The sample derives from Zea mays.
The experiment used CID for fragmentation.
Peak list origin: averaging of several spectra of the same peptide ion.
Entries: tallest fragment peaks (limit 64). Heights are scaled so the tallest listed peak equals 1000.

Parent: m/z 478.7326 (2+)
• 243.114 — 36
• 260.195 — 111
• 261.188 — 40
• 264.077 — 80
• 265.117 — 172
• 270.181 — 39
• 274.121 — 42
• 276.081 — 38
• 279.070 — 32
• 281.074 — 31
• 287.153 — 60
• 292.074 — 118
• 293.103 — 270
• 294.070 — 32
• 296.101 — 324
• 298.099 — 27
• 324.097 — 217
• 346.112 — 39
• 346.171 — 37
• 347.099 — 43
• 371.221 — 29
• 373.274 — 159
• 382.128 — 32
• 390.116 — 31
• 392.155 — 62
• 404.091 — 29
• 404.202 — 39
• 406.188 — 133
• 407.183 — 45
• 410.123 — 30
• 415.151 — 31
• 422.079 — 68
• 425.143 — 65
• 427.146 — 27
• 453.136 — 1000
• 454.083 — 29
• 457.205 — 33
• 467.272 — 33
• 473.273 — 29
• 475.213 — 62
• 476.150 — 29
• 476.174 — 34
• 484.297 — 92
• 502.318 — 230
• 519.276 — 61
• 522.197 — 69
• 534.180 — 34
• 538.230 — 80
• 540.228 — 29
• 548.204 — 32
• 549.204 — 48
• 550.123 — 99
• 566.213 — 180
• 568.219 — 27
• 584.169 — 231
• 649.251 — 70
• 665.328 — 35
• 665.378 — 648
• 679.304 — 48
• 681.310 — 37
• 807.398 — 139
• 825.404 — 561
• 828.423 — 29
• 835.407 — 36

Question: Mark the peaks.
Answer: internal-C[Carbamidomethyl]YE = 453.136 | y(5) = 665.378 | y(6) = 825.404 | b(4) = 584.169 | y(4) = 502.318 | internal-C[Carbamidomethyl]YEI = 566.213 | y(3) = 373.274 | y(6)-H2O = 807.398 | internal-YEI = 406.188 | b(2) = 292.074 | y(2) = 260.195 | y(4)-H2O = 484.297 | a(2) = 264.077 | internal-YEIL = 519.276 | y(6)-H2O²⁺ = 404.202 | a(3) = 427.146

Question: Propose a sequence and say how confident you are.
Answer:
#1 MC[Carbamidomethyl]YEILK - confident

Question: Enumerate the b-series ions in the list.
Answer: b2 and b4.

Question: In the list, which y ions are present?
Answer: y2, y3, y4, y5 and y6.